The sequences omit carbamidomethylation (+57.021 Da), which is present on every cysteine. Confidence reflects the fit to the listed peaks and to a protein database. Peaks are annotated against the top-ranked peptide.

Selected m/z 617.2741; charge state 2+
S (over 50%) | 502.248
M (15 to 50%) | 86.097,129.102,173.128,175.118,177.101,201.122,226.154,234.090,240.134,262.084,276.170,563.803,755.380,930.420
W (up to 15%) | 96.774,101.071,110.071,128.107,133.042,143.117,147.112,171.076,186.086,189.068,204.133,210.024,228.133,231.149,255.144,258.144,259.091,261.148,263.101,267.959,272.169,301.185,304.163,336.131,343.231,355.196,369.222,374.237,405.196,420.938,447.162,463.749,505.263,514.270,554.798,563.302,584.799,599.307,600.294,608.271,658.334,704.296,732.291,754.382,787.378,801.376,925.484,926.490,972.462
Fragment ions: 405.196 -> y3; 502.248 -> y4; 658.334 -> y6; 787.378 -> y7; 972.462 -> y9; 262.084 -> b2; 447.162 -> b4; 732.291 -> b7; 259.091 -> y2-H2O; 133.042 -> a1; 234.090 -> a2; 704.296 -> a7; 608.271 -> p-H2O++; 355.196 -> int PKE; 101.071 -> imm. Q
ID: CTGQEGVPKEE (0.99)
Modifications: only the fixed ones | Elemental formula: C49H80N14O21S | Calculated mass: 1232.5343 Da | Precursor mass error: -0.5 ppm | Matched intensity: 30% | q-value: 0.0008 | Specificity: one end was not made by the enzyme

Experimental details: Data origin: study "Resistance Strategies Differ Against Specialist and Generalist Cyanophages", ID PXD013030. The study examines how naturally resistant marine Synechococcus cyanobacteria resist infection by specialist and generalist cyanophages, and whether resistance acts outside the cell (blocking entry) or inside it (arrest during infection). Proteomics was run on cyanobacterial cultures infected with cyanophages, plus an uninfected culture. Sample details: organism: Synechococcus; treatment: cyanophage infection. Protease used: trypsin. Instrument and fragmentation method: Q Exactive, HCD.